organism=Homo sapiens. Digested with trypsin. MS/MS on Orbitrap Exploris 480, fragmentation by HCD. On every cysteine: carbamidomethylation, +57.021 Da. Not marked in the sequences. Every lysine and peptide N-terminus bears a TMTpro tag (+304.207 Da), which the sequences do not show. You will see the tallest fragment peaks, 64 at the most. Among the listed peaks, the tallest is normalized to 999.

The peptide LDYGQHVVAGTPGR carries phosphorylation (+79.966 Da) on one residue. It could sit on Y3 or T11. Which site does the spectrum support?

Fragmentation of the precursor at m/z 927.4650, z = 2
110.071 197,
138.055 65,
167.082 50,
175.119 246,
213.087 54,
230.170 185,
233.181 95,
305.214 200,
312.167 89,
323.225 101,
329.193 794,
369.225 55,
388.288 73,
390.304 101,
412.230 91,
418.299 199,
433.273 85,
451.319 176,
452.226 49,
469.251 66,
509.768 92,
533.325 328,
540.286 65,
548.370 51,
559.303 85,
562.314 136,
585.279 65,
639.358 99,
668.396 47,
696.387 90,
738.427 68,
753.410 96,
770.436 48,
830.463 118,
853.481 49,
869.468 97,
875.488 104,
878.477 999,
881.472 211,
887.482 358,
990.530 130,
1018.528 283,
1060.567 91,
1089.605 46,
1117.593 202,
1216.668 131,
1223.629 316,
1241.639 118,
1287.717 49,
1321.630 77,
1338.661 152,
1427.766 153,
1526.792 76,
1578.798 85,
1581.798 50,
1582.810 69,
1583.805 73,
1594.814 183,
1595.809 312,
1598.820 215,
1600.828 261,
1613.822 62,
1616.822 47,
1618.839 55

The peptide is LDYGQHVVAGT(ph)PGR; the site is T11. For b5 at 881.472, b6 at 1018.528 and b7 at 1117.593, T11 gives a match and placement on Y3 gives none.

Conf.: high
Labelled peaks: 110.071 imm(H), 175.119 y1, 305.214 cleaved tag, 312.167 y3-NH3, 329.193 y3, 390.304 a1, 412.230 y4-H3PO4, 418.299 b1, 469.251 y5-H3PO4, 533.325 b2, 540.286 y6-H3PO4, 559.303 b7++, 639.358 y7-H3PO4, 668.396 a3, 696.387 b3, 738.427 y8-H3PO4, 753.410 b4, 875.488 y9-H3PO4, 878.477 parent-H3PO4++, 881.472 b5, 990.530 a6, 1018.528 b6, 1060.567 y11-H3PO4, 1089.605 a7, 1117.593 b7, 1216.668 b8, 1223.629 y12-H3PO4, 1287.717 b9, 1338.661 y13-H3PO4, 1427.766 b11-H3PO4